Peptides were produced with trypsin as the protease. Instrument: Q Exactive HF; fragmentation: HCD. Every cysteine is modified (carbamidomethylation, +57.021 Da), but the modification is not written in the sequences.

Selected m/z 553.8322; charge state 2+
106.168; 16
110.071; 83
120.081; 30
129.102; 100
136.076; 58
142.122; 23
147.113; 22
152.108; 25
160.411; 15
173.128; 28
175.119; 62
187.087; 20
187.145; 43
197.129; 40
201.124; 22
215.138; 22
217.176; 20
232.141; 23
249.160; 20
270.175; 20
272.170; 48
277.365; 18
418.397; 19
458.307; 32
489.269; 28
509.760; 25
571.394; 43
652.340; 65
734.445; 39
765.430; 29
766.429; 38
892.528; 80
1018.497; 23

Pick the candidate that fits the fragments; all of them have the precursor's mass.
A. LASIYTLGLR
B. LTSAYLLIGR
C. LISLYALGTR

Which one? B, LTSAYLLIGR. b and y ions matched: 2 for A, 7 for B and 1 for C.

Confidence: firm, 99%
Fragment ions:
| m/z | ion |
|---|---|
| 136.076 | imm Y |
| 175.119 | y1 |
| 187.145 | a2 |
| 197.129 | b2-H2O |
| 215.138 | b2 |
| 232.141 | y2 |
| 458.307 | y4 |
| 571.394 | y5 |
| 734.445 | y6 |
| 892.528 | y8 |